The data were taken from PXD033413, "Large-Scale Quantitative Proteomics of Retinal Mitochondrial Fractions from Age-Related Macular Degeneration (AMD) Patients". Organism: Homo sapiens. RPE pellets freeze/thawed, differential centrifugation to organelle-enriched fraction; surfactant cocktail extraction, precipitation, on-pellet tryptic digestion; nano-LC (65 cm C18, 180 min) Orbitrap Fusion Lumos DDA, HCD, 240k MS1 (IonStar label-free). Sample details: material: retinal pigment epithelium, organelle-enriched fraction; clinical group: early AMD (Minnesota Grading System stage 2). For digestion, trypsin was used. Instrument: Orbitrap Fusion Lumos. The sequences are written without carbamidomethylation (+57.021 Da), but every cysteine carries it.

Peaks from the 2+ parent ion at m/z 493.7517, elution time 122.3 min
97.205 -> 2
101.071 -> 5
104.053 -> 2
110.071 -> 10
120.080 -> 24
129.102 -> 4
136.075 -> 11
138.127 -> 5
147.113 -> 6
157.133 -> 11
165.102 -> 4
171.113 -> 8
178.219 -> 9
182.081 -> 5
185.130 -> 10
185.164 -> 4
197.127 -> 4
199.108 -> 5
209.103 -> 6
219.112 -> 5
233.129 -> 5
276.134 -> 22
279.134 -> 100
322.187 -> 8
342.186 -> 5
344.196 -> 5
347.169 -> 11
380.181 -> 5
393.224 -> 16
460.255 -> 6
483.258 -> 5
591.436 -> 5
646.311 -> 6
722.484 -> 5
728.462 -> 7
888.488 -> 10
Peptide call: IAFQFTPY [98%]
Error: -2.1 ppm
Share of listed intensity explained: 63%
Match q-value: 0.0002
From protein: Phosphatidylserine synthase 2 (PTDSS2, Q9BVG9)
Specificity: one end was not made by the enzyme
Stretches of unproven order: I1-A2, F3-Q4
Ions assigned:
97.205 -> 2 "?"
101.071 -> 5 "Q immonium"
104.053 -> 2 "?"
110.071 -> 10 "?"
120.080 -> 24 "F immonium"
129.102 -> 4 "?"
136.075 -> 11 "Y immonium"
138.127 -> 5 "?"
147.113 -> 6 "?"
157.133 -> 11 "a2"
165.102 -> 4 "?"
171.113 -> 8 "int. TP-CO"
178.219 -> 9 "?"
182.081 -> 5 "y1"
185.130 -> 10 "b2"
185.164 -> 4 "?"
197.127 -> 4 "?"
199.108 -> 5 "int. TP"
209.103 -> 6 "?"
219.112 -> 5 "int. AF"
233.129 -> 5 "?"
276.134 -> 22 "int. FQ"
279.134 -> 100 "y2"
322.187 -> 8 "?"
342.186 -> 5 "?"
344.196 -> 5 "?"
347.169 -> 11 "int. AFQ"
380.181 -> 5 "y3"
393.224 -> 16 "?"
460.255 -> 6 "b4"
483.258 -> 5 "?"
591.436 -> 5 "?"
646.311 -> 6 "?"
722.484 -> 5 "?"
728.462 -> 7 "?"
888.488 -> 10 "?"